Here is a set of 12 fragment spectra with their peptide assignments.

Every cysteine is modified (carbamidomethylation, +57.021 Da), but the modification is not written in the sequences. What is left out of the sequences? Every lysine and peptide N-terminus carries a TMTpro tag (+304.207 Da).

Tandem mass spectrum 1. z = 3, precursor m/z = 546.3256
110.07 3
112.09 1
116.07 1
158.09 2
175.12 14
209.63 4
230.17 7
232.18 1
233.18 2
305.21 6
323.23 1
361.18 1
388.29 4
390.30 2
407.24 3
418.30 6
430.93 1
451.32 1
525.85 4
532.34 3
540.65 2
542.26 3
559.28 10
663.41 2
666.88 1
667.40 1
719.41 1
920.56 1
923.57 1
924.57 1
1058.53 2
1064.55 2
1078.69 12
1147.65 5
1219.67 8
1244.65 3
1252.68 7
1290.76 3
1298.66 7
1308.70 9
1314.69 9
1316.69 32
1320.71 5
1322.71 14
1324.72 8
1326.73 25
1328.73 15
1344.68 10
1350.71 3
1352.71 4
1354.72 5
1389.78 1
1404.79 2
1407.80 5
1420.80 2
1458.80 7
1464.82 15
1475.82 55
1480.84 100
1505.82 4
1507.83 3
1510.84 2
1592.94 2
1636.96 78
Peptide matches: {"INNKPTGER": "very likely, 90%"}
What each peak is:
| m/z | ion |
|---|---|
| 1636.96 | p |
| 175.12 | y1 |
| 1078.69 | b4 |
| 559.28 | y5 |
| 1219.67 | y8 |
| 305.21 | tag ion |
| 418.30 | b1 |
| 532.34 | b2 |
| 542.26 | y5-NH3 |
| 158.09 | y1-NH3 |
| 540.65 | p-NH3 3+ |
| 390.30 | a1 |
| 361.18 | y3 |
| 112.09 | imm R-NH3 |
| 667.40 | b7 2+ |

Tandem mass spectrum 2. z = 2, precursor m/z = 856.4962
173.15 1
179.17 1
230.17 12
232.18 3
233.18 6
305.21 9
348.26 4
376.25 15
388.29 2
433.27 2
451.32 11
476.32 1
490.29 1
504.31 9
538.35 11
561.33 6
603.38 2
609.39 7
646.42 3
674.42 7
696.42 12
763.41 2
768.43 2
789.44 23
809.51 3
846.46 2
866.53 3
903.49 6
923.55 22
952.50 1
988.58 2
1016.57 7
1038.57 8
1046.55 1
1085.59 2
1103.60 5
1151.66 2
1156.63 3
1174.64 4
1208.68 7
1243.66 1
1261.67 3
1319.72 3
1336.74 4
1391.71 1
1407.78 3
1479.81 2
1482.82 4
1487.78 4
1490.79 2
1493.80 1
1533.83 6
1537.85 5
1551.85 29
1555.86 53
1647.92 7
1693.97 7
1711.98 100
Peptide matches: {"AQGLDGGLSASK": "near certain, 99%"}
What each peak is:
| m/z | ion |
|---|---|
| 1711.98 | p |
| 789.44 | b5 |
| 923.55 | y7 |
| 376.25 | b1 |
| 696.42 | y4 |
| 538.35 | y2 |
| 451.32 | y1 |
| 504.31 | b2 |
| 305.21 | tag ion |
| 1038.57 | y8 |
| 1016.57 | b8 |
| 1208.68 | y10 |
| 609.39 | y3 |
| 674.42 | b4 |
| 903.49 | b7 |
| 561.33 | b3 |
| 1103.60 | b9 |
| 348.26 | a1 |
| 1174.64 | b10 |
| 1336.74 | y11 |
| 646.42 | a4 |
| 866.53 | y6 |
| 1261.67 | b11 |
| 809.51 | y5 |
| 1156.63 | b10-H2O |
| 1319.72 | y11-NH3 |
| 988.58 | a8 |
| 846.46 | b6 |
| 1085.59 | b9-H2O |
| 1151.66 | y9 |
| 476.32 | a2 |
| 1243.66 | b11-H2O |

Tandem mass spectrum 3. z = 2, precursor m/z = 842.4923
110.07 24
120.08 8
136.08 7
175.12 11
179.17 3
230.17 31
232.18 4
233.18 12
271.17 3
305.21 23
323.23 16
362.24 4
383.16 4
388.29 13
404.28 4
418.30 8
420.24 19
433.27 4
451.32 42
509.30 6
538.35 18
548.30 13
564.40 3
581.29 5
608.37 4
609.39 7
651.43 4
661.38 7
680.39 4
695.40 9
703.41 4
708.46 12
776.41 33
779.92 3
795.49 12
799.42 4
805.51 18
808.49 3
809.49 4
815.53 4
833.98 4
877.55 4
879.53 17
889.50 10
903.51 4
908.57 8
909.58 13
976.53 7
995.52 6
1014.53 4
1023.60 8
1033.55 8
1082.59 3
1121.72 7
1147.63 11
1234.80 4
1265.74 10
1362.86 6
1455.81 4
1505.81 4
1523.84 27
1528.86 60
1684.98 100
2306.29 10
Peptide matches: {"DGALDLSGLSK": "near certain, 99%"}
What each peak is:
| m/z | ion |
|---|---|
| 451.32 | y1 |
| 776.41 | b5 |
| 305.21 | tag ion |
| 420.24 | b1 |
| 538.35 | y2 |
| 548.30 | b3 |
| 708.46 | y4 |
| 795.49 | y5 |
| 889.50 | b6 |
| 1023.60 | y7 |
| 1033.55 | b8 |
| 908.57 | y6 |
| 976.53 | b7 |
| 661.38 | b4 |
| 833.98 | p-NH3 2+ |
| 651.43 | y3 |

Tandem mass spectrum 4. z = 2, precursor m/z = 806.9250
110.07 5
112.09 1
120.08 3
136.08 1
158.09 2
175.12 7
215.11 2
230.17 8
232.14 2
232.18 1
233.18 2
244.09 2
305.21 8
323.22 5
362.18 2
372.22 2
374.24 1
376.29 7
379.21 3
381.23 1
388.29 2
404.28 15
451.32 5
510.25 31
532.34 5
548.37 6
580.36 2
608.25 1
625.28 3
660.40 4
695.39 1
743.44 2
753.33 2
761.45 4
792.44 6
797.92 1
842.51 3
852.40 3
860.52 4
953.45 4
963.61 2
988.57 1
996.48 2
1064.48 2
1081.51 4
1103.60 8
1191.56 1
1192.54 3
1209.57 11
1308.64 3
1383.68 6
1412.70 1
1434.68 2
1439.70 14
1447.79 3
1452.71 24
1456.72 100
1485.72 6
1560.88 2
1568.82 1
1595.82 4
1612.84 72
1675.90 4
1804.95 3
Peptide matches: {"VQQTVQDMFGR": "near certain, 99%"}
What each peak is:
| m/z | ion |
|---|---|
| 1612.84 | p |
| 510.25 | y4 |
| 404.28 | b1 |
| 1209.57 | y10 |
| 305.21 | tag ion |
| 1103.60 | b7 |
| 376.29 | a1 |
| 175.12 | y1 |
| 532.34 | b2 |
| 953.45 | y8 |
| 660.40 | b3 |
| 1081.51 | y9 |
| 860.52 | b5 |
| 761.45 | b4 |
| 1192.54 | y10-NH3 |
| 120.08 | imm F |
| 852.40 | y7 |
| 625.28 | y5 |
| 842.51 | b5-H2O |
| 379.21 | y3 |
| 753.33 | y6 |
| 362.18 | y3-NH3 |
| 158.09 | y1-NH3 |
| 232.14 | y2 |
| 743.44 | b4-H2O |
| 215.11 | y2-NH3 |
| 1064.48 | y9-NH3 |
| 112.09 | imm R-NH3 |
| 988.57 | b6 |
| 797.92 | p-H2O 2+ |
| 1191.56 | y10-H2O |
| 608.25 | y5-NH3 |

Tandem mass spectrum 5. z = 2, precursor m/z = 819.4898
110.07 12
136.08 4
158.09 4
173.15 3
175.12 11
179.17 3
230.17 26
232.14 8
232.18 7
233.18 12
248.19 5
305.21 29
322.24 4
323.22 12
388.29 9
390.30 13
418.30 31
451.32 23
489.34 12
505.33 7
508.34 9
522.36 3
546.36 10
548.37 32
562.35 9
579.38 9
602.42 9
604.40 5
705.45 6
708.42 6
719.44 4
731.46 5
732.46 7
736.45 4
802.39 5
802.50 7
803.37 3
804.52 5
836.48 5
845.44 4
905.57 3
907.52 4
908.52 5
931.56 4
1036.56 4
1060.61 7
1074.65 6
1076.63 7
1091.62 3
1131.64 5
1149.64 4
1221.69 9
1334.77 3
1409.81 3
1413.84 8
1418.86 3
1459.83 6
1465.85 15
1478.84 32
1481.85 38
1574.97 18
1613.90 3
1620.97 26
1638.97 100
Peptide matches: {"LALEAQEAGK": "near certain, 99%"}
What each peak is:
| m/z | ion |
|---|---|
| 418.30 | b1 |
| 305.21 | tag ion |
| 451.32 | y1 |
| 390.30 | a1 |
| 489.34 | b2 |
| 508.34 | y2 |
| 602.42 | b3 |
| 562.35 | y3-NH3 |
| 579.38 | y3 |
| 802.50 | b5 |
| 708.42 | y4 |
| 1131.64 | y8-H2O |
| 731.46 | b4 |
| 836.48 | y5 |
| 1149.64 | y8 |
| 1036.56 | y7 |
| 907.52 | y6 |

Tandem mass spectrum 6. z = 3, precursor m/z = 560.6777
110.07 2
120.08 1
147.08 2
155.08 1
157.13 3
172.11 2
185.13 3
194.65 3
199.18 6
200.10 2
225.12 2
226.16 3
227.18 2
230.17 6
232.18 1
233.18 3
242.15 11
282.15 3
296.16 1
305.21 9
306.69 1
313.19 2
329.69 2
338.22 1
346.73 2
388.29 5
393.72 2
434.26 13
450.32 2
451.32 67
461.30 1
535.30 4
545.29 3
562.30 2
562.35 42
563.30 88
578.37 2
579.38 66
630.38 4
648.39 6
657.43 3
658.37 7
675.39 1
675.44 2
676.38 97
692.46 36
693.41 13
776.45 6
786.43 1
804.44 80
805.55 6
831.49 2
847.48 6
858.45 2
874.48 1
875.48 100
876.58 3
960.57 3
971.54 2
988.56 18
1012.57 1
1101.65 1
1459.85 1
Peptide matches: {"EELQALLQK": "near certain, 99%"}
What each peak is:
| m/z | ion |
|---|---|
| 875.48 | b5 |
| 676.38 | b3 |
| 563.30 | b2 |
| 804.44 | b4 |
| 451.32 | y1 |
| 579.38 | y2 |
| 562.35 | y2-NH3 |
| 692.46 | y3 |
| 988.56 | b6 |
| 434.26 | b1 |
| 242.15 | int. LQ |
| 305.21 | tag ion |
| 658.37 | b3-H2O |
| 776.45 | a4 |
| 805.55 | y4 |
| 648.39 | a3 |
| 199.18 | int. LL-CO |
| 847.48 | a5 |
| 535.30 | a2 |
| 157.13 | int. AL-CO |
| 960.57 | a6 |
| 876.58 | y5 |
| 185.13 | int. AL |
| 226.16 | y1 2+ |
| 545.29 | b2-H2O |
| 200.10 | int. QA |
| 858.45 | b5-NH3 |
| 172.11 | int. QA-CO |
| 346.73 | y3 2+ |
| 971.54 | b6-NH3 |
| 227.18 | int. LL |
| 675.44 | y3-NH3 |
| 313.19 | int. LQA |
| 1101.65 | b7 |
| 338.22 | y3-NH3 2+ |
| 786.43 | b4-H2O |

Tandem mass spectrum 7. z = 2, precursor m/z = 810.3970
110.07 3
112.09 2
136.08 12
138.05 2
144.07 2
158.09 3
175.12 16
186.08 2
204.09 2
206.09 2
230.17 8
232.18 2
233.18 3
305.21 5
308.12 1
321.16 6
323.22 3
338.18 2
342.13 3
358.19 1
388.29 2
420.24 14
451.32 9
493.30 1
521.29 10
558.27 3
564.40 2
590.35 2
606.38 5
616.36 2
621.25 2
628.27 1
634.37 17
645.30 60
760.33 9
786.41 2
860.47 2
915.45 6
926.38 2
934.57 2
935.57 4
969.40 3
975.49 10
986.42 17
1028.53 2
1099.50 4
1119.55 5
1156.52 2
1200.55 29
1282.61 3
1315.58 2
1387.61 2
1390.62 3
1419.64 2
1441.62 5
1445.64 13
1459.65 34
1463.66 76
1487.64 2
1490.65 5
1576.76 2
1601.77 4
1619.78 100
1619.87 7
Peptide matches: {"DTLPEDSGYYR": "near certain, 99%"}
What each peak is:
| m/z | ion |
|---|---|
| 1619.78 | p |
| 645.30 | y5 |
| 1200.55 | y10 |
| 634.37 | b3 |
| 986.42 | y8 |
| 175.12 | y1 |
| 420.24 | b1 |
| 136.08 | imm Y |
| 975.49 | b6 |
| 521.29 | b2 |
| 760.33 | y6 |
| 321.16 | y2-NH3 |
| 606.38 | a3 |
| 1119.55 | b8 |
| 305.21 | tag ion |
| 1099.50 | y9 |
| 342.13 | int. PED |
| 158.09 | y1-NH3 |
| 969.40 | y8-NH3 |
| 558.27 | y4 |
| 1282.61 | b9 |
| 338.18 | y2 |
| 616.36 | b3-H2O |
| 860.47 | b5 |
| 112.09 | imm R-NH3 |
| 628.27 | y5-NH3 |
| 493.30 | a2 |
| 308.12 | int. SGY |

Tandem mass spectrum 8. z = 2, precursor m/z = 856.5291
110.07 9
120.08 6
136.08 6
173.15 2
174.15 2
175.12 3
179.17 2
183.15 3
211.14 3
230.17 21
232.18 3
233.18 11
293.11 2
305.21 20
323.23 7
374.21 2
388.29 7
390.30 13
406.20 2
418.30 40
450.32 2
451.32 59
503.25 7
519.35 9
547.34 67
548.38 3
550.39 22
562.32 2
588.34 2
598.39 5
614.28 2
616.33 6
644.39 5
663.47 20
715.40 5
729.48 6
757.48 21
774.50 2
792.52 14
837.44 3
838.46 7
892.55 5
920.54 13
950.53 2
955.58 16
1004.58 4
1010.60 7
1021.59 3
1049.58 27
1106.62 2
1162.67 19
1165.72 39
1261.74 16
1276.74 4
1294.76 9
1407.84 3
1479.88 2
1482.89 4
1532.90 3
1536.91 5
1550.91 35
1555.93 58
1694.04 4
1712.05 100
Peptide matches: {"LEPLYELVK": "near certain, 99%"}
What each peak is:
| m/z | ion |
|---|---|
| 1712.05 | p |
| 547.34 | b2 |
| 451.32 | y1 |
| 418.30 | b1 |
| 1165.72 | y7 |
| 1049.58 | b6 |
| 550.39 | y2 |
| 757.48 | b4 |
| 305.21 | tag ion |
| 663.47 | y3 |
| 1162.67 | b7 |
| 955.58 | y5 |
| 1261.74 | b8 |
| 792.52 | y4 |
| 390.30 | a1 |
| 920.54 | b5 |
| 519.35 | a2 |
| 1294.76 | y8 |
| 503.25 | int. EPLY |
| 136.08 | imm Y |
| 616.33 | int. PLYEL |
| 729.48 | a4 |
| 644.39 | b3 |
| 892.55 | a5 |
| 715.40 | int. PLYELV |
| 1276.74 | y8-H2O |
| 211.14 | int. PL |
| 183.15 | int. PL-CO |
| 1021.59 | a6 |
| 293.11 | int. YE |
| 406.20 | int. LYE |
| 374.21 | int. PLY |
| 774.50 | y4-H2O |

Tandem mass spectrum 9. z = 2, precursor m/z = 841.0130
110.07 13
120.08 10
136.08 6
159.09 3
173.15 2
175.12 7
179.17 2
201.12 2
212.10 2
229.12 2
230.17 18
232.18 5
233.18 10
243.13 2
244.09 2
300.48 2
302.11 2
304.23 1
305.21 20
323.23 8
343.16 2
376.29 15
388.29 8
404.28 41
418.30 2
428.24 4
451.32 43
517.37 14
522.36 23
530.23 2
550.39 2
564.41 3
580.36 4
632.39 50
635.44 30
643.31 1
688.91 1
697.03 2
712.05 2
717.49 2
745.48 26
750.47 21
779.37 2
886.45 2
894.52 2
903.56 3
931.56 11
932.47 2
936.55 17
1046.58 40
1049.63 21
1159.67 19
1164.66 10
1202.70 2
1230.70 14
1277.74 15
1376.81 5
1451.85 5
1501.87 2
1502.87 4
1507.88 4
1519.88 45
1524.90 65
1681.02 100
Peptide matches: {"VIDLWDLAK": "near certain, 99%"}
What each peak is:
| m/z | ion |
|---|---|
| 1681.02 | p |
| 632.39 | b3 |
| 451.32 | y1 |
| 404.28 | b1 |
| 1046.58 | b6 |
| 635.44 | y3 |
| 745.48 | b4 |
| 522.36 | y2 |
| 750.47 | y4 |
| 1049.63 | y6 |
| 305.21 | tag ion |
| 1159.67 | b7 |
| 936.55 | y5 |
| 1277.74 | y8 |
| 376.29 | a1 |
| 517.37 | b2 |
| 1230.70 | b8 |
| 931.56 | b5 |
| 1164.66 | y7 |
| 903.56 | a5 |
| 159.09 | imm W |
| 717.49 | a4 |
| 229.12 | int. ID |
| 1202.70 | a8 |
| 201.12 | int. ID-CO |
| 302.11 | int. WD |
| 530.23 | int. DLWD |

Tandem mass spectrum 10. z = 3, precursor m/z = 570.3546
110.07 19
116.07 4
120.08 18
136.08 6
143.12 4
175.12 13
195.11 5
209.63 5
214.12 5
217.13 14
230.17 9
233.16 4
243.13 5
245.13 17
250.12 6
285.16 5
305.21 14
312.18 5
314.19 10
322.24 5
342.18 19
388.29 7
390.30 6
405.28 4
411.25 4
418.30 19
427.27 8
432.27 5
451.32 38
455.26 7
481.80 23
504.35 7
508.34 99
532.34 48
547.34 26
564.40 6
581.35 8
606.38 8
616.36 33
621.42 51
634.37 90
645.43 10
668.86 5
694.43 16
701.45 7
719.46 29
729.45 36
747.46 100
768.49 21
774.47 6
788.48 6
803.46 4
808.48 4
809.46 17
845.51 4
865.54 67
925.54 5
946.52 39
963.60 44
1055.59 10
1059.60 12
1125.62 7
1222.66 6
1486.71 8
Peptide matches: {"LESLPPFIGK": "near certain, 99%"}
What each peak is:
| m/z | ion |
|---|---|
| 747.46 | b4 |
| 508.34 | y2 |
| 634.37 | b3 |
| 865.54 | y5 |
| 621.42 | y3 |
| 451.32 | y1 |
| 729.45 | b4-H2O |
| 616.36 | b3-H2O |
| 719.46 | a4 |
| 547.34 | b2 |
| 481.80 | y6 2+ |
| 768.49 | y4 |
| 342.18 | int. PPF |
| 418.30 | b1 |
| 120.08 | imm F |
| 245.13 | int. PF |
| 217.13 | int. PF-CO |
| 305.21 | tag ion |
| 606.38 | a3 |
| 455.26 | int. LPPF |
| 390.30 | a1 |
| 195.11 | int. PP |

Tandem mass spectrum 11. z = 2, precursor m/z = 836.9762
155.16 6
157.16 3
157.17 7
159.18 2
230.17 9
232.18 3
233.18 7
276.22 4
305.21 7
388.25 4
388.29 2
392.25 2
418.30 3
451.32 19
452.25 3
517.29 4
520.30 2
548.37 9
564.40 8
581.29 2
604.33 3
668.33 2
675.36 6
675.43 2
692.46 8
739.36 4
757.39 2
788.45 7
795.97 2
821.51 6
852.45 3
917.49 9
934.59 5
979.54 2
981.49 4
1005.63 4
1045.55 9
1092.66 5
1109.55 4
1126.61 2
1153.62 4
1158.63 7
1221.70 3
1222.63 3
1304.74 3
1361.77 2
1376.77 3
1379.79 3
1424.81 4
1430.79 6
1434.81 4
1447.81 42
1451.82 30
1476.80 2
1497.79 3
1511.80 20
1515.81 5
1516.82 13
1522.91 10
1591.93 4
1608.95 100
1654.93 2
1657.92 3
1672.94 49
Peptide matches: {"M(+15.99)ESALEQLK": "near certain, 99%"}
What each peak is:
| m/z | ion |
|---|---|
| 1672.94 | p |
| 451.32 | y1 |
| 1045.55 | b7-CH4SO |
| 917.49 | b6-CH4SO |
| 564.40 | y2 |
| 692.46 | y3 |
| 305.21 | tag ion |
| 1158.63 | b8-CH4SO |
| 788.45 | b5-CH4SO |
| 821.51 | y4 |
| 675.36 | b4-CH4SO |
| 1092.66 | y7 |
| 934.59 | y5 |
| 981.49 | b6 |
| 1109.55 | b7 |
| 739.36 | b4 |
| 1005.63 | y6 |
| 517.29 | b2-CH4SO |
| 452.25 | b1 |
| 852.45 | b5 |
| 1221.70 | y8 |
| 604.33 | b3-CH4SO |
| 1222.63 | b8 |
| 668.33 | b3 |
| 675.43 | y3-NH3 |
| 581.29 | b2 |

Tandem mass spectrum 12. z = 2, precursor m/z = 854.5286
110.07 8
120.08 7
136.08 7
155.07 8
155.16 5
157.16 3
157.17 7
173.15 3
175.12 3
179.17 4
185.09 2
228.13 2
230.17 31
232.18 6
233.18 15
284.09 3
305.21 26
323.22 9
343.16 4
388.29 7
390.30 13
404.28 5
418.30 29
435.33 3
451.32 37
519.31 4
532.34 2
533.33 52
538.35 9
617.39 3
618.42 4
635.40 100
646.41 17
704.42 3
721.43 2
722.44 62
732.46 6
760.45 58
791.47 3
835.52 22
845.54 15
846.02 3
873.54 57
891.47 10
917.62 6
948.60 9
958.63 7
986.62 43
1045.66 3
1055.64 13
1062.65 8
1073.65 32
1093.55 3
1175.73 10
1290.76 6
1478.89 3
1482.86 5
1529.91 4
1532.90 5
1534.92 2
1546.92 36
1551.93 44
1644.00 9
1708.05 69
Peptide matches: {"LDLNLLSPSK": "near certain, 99%"}
What each peak is:
| m/z | ion |
|---|---|
| 635.40 | y3 |
| 1708.05 | p |
| 722.44 | y4 |
| 760.45 | b4 |
| 873.54 | b5 |
| 533.33 | b2 |
| 986.62 | b6 |
| 451.32 | y1 |
| 1073.65 | b7 |
| 418.30 | b1 |
| 305.21 | tag ion |
| 835.52 | y5 |
| 646.41 | b3 |
| 845.54 | a5 |
| 390.30 | a1 |
| 1055.64 | b7-H2O |
| 1175.73 | y8 |
| 538.35 | y2 |
| 948.60 | y6 |
| 1062.65 | y7 |
| 958.63 | a6 |
| 1290.76 | y9 |
| 732.46 | a4 |
| 343.16 | int. DLN |
| 618.42 | a3 |
| 846.02 | p-NH3 2+ |
| 704.42 | y4-H2O |
| 1045.66 | a7 |
| 617.39 | y3-H2O |
| 185.09 | int. SP |
| 228.13 | int. LN |

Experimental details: Derived from Python bivittatus. The study asks how post-prandial cardiac hypertrophy in Burmese pythons regresses during fasting after a meal. Python ventricular tissue from several feeding timepoints (2 pythons per timepoint, 2 preparations per ventricle) was profiled by TMT-based proteomics alongside transcriptomics, and FoxO1 function was tested in cultured cardiomyocytes treated with post-fed python plasma. The peptides come from proteins digested with trypsin. The instrument used was Q Exactive HF-X. Charge deconvolution was applied to those fragments whose charge was readable.